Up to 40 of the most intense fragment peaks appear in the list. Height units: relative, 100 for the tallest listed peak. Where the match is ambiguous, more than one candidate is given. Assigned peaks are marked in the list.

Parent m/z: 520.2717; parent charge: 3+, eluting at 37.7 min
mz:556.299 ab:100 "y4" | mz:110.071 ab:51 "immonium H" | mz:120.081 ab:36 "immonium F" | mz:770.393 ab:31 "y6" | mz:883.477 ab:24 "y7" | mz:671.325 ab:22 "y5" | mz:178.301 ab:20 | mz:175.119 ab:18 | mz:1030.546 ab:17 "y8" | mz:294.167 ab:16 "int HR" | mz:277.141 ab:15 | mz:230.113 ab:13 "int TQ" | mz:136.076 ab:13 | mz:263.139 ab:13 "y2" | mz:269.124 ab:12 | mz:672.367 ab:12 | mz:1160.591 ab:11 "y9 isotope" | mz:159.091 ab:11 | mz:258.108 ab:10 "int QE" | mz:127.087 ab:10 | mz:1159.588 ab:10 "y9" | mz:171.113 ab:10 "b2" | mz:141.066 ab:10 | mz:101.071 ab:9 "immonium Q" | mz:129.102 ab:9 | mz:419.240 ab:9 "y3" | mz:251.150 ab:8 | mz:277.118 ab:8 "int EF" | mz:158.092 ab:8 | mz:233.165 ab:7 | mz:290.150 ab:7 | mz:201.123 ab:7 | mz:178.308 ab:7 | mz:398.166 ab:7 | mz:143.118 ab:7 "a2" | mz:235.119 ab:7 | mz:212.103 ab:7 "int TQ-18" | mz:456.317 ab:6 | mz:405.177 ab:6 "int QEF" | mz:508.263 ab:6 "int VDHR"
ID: IGTQEFIVDHRPF (99%)
Modified residues: none
Monoisotopic mass: 1557.7940 Da
Precursor error: -0.5 ppm
Backbone bonds with an ion: 9 of 12
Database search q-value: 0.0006
Organism: Scylla paramamosain
Observed mass: 1557.793 Da
Order not shown by the fragments: I1-G2, T3-Q4, P12-F13

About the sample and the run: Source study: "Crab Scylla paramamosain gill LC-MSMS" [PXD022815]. Species sampled: Scylla paramamosain. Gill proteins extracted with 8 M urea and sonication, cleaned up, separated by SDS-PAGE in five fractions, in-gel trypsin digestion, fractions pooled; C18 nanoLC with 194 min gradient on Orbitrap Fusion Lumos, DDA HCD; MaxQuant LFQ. For digestion, trypsin was used. The instrument was Orbitrap Fusion Lumos, and the fragmentation method was HCD.